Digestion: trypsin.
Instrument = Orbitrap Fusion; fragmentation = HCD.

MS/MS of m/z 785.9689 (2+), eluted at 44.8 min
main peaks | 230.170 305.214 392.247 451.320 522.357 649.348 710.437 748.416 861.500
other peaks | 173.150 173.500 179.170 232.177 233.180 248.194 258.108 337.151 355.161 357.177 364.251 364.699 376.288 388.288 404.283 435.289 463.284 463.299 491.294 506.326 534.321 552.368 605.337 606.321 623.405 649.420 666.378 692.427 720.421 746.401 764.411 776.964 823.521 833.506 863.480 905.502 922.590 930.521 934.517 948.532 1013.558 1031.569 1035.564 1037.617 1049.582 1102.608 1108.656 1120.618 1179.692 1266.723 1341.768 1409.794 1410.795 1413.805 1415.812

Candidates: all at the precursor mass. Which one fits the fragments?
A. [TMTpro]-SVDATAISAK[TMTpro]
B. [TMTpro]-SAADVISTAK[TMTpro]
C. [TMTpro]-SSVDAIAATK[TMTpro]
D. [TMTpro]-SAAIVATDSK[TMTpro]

Answer: B

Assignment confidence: 0.99
Assignments:
* 451.320 = y1
* 522.357 = y2
* 623.405 = y3
* 710.437 = y4
* 823.521 = y5
* 922.590 = y6
* 1037.617 = y7
* 1108.656 = y8
* 1179.692 = y9
* 392.247 = b1
* 463.284 = b2
* 534.321 = b3
* 649.348 = b4
* 748.416 = b5
* 861.500 = b6
* 948.532 = b7
* 1049.582 = b8
* 1120.618 = b9
* 692.427 = y4-H2O
* 930.521 = b7-H2O
* 1031.569 = b8-H2O
* 1102.608 = b9-H2O
* 364.251 = a1
* 435.289 = a2
* 506.326 = a3
* 720.421 = a5
* 833.506 = a6
* 776.964 = p-H2O²⁺
* 258.108 = int AAD
* 357.177 = int AADV
* 305.214 = tag ion